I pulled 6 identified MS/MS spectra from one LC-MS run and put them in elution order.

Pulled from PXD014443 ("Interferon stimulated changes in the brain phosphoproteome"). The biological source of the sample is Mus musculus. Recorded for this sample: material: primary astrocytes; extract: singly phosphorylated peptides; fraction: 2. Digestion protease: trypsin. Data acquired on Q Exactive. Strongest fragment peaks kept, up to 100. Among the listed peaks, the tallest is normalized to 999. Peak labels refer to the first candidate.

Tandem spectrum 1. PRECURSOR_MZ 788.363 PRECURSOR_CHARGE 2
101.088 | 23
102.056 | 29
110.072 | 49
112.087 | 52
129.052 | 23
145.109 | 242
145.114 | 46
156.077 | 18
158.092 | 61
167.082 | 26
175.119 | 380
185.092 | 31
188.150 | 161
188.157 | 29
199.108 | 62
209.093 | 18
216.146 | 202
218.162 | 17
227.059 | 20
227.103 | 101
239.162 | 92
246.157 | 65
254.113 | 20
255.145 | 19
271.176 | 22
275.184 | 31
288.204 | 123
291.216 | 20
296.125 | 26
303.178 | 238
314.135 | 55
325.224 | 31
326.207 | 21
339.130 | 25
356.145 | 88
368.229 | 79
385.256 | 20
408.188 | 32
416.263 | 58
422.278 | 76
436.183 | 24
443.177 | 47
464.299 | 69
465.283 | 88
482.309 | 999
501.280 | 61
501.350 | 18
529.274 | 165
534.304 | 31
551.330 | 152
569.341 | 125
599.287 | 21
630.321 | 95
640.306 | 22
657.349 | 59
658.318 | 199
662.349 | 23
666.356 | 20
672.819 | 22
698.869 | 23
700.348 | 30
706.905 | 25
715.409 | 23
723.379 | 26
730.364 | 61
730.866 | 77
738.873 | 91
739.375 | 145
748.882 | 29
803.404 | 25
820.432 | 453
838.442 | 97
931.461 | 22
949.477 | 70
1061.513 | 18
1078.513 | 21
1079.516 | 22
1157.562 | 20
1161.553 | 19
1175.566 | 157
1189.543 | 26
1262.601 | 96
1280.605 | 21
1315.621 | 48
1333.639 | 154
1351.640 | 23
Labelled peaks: E immonium 102.056 | R-NH3 immonium 112.087 | cleaved tag 145.109 | y1-NH3 158.092 | internal SP-H2O 167.082 | y1 175.119 | internal SP 185.092 | a1 188.150 | internal PE-CO 199.108 | internal PE-H2O 209.093 | b1 216.146 | internal PE 227.103 | y2-NH3 271.176 | a2 275.184 | y2 288.204 | internal SPE-H2O 296.125 | b2 303.178 | internal SPE 314.135 | internal PEE 356.145 | y3-NH3 368.229 | y3 385.256 | internal SPEE 443.177 | y4-H2O 464.299 | y4-NH3 465.283 | y4 482.309 | a4 501.280 | b4 529.274 | y5-H3PO4 551.330 | a5 630.321 | b5-H2O 640.306 | b5 658.318 | y6-H3PO4 666.356 | y7-H3PO4 723.379 | prec-H3PO4++ 739.375 | y8-H3PO4 820.432 | y9-H3PO4 949.477 | y10-H3PO4 1078.513 | y10-H3PO4 isotope 1079.516 | y11-H3PO4 1175.566 | y12-H3PO4 1262.601
Match: (itraq4)-ASPEEPGDS(ph)PPLR [0.99]
Elemental formula: C61[13C]3H103N17[15N]O26P
Calculated monoisotopic mass: 1574.7100 Da
Matched intensity: 73%

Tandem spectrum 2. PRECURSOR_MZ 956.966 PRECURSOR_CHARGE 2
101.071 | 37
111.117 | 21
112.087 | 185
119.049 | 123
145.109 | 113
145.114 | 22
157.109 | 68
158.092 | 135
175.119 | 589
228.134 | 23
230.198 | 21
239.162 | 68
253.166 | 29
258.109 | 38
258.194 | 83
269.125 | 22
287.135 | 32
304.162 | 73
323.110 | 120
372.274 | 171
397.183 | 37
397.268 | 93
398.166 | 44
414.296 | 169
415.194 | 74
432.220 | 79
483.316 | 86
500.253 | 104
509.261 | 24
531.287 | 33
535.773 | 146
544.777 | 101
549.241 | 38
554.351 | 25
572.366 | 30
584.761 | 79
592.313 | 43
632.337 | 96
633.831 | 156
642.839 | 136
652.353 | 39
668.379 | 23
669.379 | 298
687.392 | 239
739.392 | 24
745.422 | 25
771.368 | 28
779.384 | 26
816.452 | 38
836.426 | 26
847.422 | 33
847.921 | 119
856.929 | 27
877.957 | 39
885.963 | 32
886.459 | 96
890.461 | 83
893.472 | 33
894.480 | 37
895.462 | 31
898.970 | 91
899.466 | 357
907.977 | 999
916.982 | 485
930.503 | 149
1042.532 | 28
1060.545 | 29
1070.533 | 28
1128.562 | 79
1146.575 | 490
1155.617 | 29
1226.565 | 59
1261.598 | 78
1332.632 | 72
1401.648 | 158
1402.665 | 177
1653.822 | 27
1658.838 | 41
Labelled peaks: Q immonium 101.071 | R-NH3 immonium 112.087 | cleaved tag 145.109 | y1-H2O 157.109 | y1-NH3 158.092 | y1 175.119 | internal VQ 228.134 | a1 230.198 | internal QE 258.109 | b1 258.194 | y2-NH3 287.135 | y2 304.162 | b2-NH3 397.268 | b2 414.296 | y3-NH3 415.194 | y3 432.220 | b3-H3PO4 483.316 | b8-H3PO4++ 500.253 | y4 531.287 | b9-H3PO4++ 535.773 | b8++ 549.241 | b4-H3PO4 554.351 | b9++ 584.761 | b10-H3PO4++ 592.313 | y5 632.337 | b11-H3PO4++ 642.839 | b5-H3PO4 669.379 | y6 745.422 | y14-H3PO4++ 779.384 | y7 816.452 | prec-H3PO4++ 907.977 | y8 930.503 | b9-H3PO4 1070.533 | y10-H2O 1128.562 | y10 1146.575 | y11 1261.598 | y12 1332.632 | y13-H3PO4 1401.648
Match: (itraq4)-LRS(ph)ADSENALTVQER [0.99]
Elemental formula: C72[13C]3H130N24[15N]O31P
Calculated monoisotopic mass: 1911.9173 Da
Matched intensity: 61%

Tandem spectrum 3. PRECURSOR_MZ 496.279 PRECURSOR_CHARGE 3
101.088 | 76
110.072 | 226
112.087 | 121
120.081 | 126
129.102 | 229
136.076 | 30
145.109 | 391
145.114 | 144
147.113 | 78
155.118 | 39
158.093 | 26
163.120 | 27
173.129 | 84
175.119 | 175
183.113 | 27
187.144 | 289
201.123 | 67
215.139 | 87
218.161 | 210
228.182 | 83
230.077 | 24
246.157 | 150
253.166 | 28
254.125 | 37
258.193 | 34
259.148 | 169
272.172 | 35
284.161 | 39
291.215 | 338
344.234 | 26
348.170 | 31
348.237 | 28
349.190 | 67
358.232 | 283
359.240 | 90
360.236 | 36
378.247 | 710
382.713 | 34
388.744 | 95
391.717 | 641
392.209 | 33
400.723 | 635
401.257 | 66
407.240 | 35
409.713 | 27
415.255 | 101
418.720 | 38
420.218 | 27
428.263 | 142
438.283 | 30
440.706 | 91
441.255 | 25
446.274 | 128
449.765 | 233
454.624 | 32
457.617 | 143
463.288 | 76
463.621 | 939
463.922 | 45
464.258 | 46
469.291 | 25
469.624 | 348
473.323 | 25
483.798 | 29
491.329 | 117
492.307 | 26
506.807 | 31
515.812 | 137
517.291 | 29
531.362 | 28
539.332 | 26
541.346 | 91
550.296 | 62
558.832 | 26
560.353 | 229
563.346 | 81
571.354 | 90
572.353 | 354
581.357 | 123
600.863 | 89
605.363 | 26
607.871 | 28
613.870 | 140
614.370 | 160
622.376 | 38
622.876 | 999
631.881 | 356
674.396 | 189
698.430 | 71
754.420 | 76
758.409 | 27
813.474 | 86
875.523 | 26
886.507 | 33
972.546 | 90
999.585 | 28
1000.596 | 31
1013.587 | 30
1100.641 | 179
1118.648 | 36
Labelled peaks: R-NH3 immonium 112.087 | cleaved tag 145.109 | a1 218.161 | b1 246.157 | y1 291.215 | b5++ 358.232 | b2 359.240 | y2-H2O 360.236 | y2 378.247 | b6++ 415.255 | b3-H2O 428.263 | b3 446.274 | b7-H3PO4++ 449.765 | prec-H3PO4+++ 463.621 | y3-H2O 473.323 | y3 491.329 | y8-H3PO4++ 515.812 | b4-H2O 541.346 | y4-H3PO4 560.353 | y9-H3PO4++ 572.353 | y5-H3PO4 674.396 | b5-NH3 698.430
Match: (itraq4)-TLSLRNS(ph)ISK(itraq4) [0.99]
Elemental formula: C55[13C]6H112N17[15N]2O21P
Calculated monoisotopic mass: 1485.8160 Da
Matched intensity: 39%

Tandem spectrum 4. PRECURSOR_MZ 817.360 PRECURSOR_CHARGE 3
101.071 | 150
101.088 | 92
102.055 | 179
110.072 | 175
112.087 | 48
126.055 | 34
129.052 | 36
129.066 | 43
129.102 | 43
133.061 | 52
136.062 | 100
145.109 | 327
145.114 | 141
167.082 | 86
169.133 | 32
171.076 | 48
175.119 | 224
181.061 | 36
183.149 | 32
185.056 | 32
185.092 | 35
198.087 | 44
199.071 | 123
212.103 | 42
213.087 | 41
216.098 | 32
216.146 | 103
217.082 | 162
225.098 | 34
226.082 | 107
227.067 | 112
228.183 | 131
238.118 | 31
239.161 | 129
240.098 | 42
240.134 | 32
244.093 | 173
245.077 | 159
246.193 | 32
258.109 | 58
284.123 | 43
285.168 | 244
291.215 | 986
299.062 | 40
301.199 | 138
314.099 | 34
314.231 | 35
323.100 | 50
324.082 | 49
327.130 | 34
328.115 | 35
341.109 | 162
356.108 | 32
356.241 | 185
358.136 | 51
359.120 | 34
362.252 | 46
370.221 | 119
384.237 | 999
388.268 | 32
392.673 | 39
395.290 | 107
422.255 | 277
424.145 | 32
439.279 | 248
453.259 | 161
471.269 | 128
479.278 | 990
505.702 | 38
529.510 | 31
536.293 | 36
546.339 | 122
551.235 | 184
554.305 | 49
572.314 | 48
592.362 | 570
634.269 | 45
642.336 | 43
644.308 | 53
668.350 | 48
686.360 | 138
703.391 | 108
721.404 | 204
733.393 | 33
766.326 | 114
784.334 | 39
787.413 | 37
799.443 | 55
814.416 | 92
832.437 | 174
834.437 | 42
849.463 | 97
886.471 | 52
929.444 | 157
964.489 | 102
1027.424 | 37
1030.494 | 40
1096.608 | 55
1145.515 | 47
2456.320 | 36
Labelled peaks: Q immonium 101.071 | E immonium 102.055 | cleaved tag 145.109 | internal TN-H2O 198.087 | internal DT-H2O 199.071 | internal TN 216.098 | b1 216.146 | internal DT 217.082 | internal DE-H2O 227.067 | internal QE-H2O 240.098 | internal QD 244.093 | internal DE 245.077 | internal QE 258.109 | b2-H3PO4 285.168 | y1 291.215 | internal DEN-H2O 341.109 | internal NQD 358.136 | internal DEN 359.120 | b3-H3PO4 384.237 | y2 422.255 | b4-H3PO4 471.269 | y3 479.278 | b4-H2O 551.235 | b5-H3PO4 572.314 | y4 592.362 | b6-H3PO4 686.360 | y5-H2O 703.391 | y5 721.404 | b6-H2O 766.326 | b6 784.334 | b7-H3PO4 814.416 | y6-NH3 832.437 | y6 849.463 | b8-H3PO4 929.444 | y7 964.489 | b8 1027.424 | b9-H3PO4 1030.494 | b10-H3PO4 1145.515
Match: (itraq4)-AS(ph)VSTNQDTDENDQELGMK(itraq4) [0.99]
Elemental formula: C89[13C]6H157N26[15N]2O43PS
Calculated monoisotopic mass: 2449.0560 Da
Matched intensity: 65%

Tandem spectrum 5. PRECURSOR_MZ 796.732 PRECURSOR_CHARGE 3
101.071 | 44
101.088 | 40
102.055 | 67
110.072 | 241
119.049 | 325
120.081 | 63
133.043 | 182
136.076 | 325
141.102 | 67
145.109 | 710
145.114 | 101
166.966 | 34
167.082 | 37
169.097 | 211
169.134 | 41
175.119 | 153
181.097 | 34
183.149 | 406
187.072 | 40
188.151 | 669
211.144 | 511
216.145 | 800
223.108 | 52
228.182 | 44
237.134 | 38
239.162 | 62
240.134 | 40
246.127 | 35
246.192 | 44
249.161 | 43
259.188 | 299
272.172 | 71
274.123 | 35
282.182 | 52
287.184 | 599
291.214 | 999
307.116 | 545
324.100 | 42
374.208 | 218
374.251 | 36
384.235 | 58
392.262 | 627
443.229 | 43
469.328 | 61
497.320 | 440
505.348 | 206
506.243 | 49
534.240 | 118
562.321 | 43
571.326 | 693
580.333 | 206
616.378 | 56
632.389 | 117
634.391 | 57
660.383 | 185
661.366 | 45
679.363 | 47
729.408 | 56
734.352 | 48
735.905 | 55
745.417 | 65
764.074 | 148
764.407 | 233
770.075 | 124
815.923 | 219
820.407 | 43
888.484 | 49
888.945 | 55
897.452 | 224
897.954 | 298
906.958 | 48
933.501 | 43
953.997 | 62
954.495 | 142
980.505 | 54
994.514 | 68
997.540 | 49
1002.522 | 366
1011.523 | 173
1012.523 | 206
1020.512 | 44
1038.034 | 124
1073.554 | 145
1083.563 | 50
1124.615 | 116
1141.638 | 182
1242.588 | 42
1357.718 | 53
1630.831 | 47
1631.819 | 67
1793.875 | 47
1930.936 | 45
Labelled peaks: Q immonium 101.071 | E immonium 102.055 | C(cam) immonium 133.043 | Y immonium 136.076 | internal AP-CO 141.102 | cleaved tag 145.109 | internal AP 169.097 | internal PL-CO 183.149 | a1 188.151 | internal PL 211.144 | b1 216.145 | internal C(cam)L-CO 246.127 | a2 259.188 | internal C(cam)L 274.123 | internal APL 282.182 | b2 287.184 | y1 291.214 | internal YC(cam) 324.100 | internal PLY 374.208 | y2-H2O 374.251 | b3 384.235 | y2 392.262 | a4 469.328 | b4 497.320 | y3 505.348 | internal PLYC(cam) 534.240 | y9-H3PO4++ 571.326 | y4-H2O 616.378 | a5 632.389 | y4 634.391 | b5 660.383 | y11-H3PO4++ 679.363 | internal PLYC(cam)LS 734.352 | y12-H3PO4++ 735.905 | y5-NH3 745.417 | prec-H3PO4+++ 764.074 | prec-H3PO4+++ isotope 764.407 | y13-H3PO4++ 815.923 | b6 820.407 | y7-H3PO4 888.484 | y14-H3PO4++ 897.452 | y14-H3PO4++ isotope 897.954 | b7 933.501 | y15-H3PO4++ 953.997 | b8-H2O 1002.522 | y17-H3PO4++ 1038.034 | y9-H3PO4 1141.638 | y11-H3PO4 1357.718 | y13-H3PO4 1630.831 | y14-H3PO4 1793.875
Match: (itraq4)-AAPLYC(cam)LSEPRGS(ph)QELTK(itraq4) [0.90]; (itraq4)-AAPLYC(cam)LS(ph)EPRGSQELTK(itraq4) [0.10]
Same sequence; the site is what is uncertain.
Elemental formula: C95[13C]6H167N26[15N]2O34PS
Calculated monoisotopic mass: 2387.1800 Da
Matched intensity: 74%

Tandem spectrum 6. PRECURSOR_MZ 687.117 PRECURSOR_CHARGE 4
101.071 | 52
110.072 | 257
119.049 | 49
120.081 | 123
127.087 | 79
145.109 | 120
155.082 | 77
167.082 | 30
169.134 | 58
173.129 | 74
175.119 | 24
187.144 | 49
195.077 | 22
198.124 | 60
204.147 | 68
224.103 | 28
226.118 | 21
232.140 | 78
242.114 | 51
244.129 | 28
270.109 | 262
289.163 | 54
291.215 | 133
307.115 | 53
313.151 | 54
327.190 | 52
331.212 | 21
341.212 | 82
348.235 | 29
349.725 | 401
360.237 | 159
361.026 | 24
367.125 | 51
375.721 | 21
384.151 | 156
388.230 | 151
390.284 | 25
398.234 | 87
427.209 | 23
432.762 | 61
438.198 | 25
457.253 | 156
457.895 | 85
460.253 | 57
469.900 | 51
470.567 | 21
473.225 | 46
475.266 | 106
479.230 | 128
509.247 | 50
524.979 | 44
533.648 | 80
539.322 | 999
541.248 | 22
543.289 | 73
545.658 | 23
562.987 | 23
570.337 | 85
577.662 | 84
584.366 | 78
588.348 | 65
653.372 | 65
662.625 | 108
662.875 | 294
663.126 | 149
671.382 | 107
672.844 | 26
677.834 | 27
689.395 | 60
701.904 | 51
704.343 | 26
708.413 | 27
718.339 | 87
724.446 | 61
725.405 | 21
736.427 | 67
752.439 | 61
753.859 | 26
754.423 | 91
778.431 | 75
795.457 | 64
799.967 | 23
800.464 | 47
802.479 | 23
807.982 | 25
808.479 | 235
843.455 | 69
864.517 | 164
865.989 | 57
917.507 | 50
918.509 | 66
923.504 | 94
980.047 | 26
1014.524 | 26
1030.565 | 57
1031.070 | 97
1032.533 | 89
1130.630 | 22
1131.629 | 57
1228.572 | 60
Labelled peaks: Q immonium 101.071 | cleaved tag 145.109 | a1 204.147 | internal GVS-H2O 226.118 | b1 232.140 | internal GVS 244.129 | b2 289.163 | y1 291.215 | y2-NH3 331.212 | y5-NH3++ 341.212 | y2 348.235 | y5++ 349.725 | a3 360.237 | b3 388.230 | y7-H3PO4++ 432.762 | b4-H2O 457.253 | b4 475.266 | b5-H2O 570.337 | y4-NH3 584.366 | b5 588.348 | internal PVRTAQ 653.372 | prec-H3PO4++++ 662.625 | prec-H3PO4++++ isotope 662.875 | prec-H3PO4++++ 2nd isotope 663.126 | b6-H2O 671.382 | y11-NH3++ 672.844 | b6 689.395 | b7 802.479 | y14-H3PO4++ 808.479 | y7-H3PO4 864.517 | y15-H3PO4++ 865.989 | b8 917.507 | y16-H3PO4++ 923.504 | y17-H3PO4++ 980.047 | b9-H2O 1014.524 | y18-H3PO4++ 1030.565 | y18-H3PO4++ isotope 1031.070 | b9 1032.533 | y20-H3PO4++ 1130.630
Match: (itraq4)-SGVSITIDDPVRTAQVPS(ph)PPRGK(itraq4) [0.99]
Elemental formula: C110[13C]6H198N33[15N]2O39P
Calculated monoisotopic mass: 2744.4466 Da
Matched intensity: 44%